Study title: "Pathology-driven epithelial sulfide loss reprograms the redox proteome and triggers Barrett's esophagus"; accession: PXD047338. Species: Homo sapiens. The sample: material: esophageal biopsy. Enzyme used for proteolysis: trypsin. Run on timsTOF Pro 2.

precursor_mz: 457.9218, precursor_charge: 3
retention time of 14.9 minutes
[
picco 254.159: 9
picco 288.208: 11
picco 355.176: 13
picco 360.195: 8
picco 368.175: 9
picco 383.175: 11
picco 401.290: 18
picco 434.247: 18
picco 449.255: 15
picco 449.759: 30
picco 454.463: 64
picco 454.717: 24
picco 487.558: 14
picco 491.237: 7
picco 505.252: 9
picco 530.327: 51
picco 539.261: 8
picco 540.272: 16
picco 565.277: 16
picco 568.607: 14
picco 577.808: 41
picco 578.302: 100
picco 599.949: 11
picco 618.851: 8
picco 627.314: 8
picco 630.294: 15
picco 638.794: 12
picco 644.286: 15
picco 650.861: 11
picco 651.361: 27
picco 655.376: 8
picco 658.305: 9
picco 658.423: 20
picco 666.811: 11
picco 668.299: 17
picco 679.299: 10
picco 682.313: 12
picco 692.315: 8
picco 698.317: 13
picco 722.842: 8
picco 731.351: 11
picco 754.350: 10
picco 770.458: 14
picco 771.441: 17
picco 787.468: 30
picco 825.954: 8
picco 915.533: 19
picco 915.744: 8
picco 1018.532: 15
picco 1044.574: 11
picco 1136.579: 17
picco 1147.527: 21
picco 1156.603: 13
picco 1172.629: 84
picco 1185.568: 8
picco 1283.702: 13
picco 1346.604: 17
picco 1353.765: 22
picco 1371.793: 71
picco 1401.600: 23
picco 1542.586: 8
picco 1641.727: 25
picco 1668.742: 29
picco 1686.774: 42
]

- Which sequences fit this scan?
  AKQEQEKELLR
Estimated confidence: very strong, 99%

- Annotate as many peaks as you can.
  288.208 y2
401.290 y3
530.327 y4
658.423 y5
787.468 y6
915.533 y7
1044.574 y8
1172.629 y9
650.861 y10(2+)
434.247 y10(3+)
449.255 y7-18(2+)
449.759 y7-17(2+)
577.808 y9-18(2+)
578.302 y9-17(2+)
1283.702 y10-17